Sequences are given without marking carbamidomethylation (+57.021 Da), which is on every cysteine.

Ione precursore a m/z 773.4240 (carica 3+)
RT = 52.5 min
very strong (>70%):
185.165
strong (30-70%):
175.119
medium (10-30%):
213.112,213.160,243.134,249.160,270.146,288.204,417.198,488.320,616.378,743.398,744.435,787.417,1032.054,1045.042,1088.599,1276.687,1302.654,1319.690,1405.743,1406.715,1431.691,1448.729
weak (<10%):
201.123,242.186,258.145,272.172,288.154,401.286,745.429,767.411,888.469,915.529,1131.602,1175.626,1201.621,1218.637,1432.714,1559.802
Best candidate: VISSIELKETSSEK[+43.0058]QQSIIR
Confidence: 0.80
Close rivals: [+43.0058]-VISSIELKETSSEKQQSIIR [0.05]; something unlisted [0.15]
Observed mass: 2317.250 Da
Peak labels for the first candidate: y(1) = 175.119, y(2) = 288.204, y(3) = 401.286, y(4) = 488.320, y(5) = 616.378, y(6) = 744.435, y(7) = 915.529, y(9) = 1131.602, y(10) = 1218.637, y(11) = 1319.690, y(12) = 1448.729, b(2) = 213.160, y(10)-NH3 = 1201.621, y(11)-NH3 = 1302.654, y(12)-NH3 = 1431.691, y(13)-NH3 = 1559.802, y(18)-NH3++ = 1045.042, a(2) = 185.165, parent-H2O+++ = 767.411, internal IS = 201.123, internal LK = 242.186, internal IE = 243.134, internal KE = 258.145, internal ISS-H2O = 270.146, internal ISS = 288.154, internal SSIE = 417.198

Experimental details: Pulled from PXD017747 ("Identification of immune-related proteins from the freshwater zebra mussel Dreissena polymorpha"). In terms of species, the sample is from Dreissena polymorpha. Proteolysis: trypsin. Instrument used: Q Exactive HF.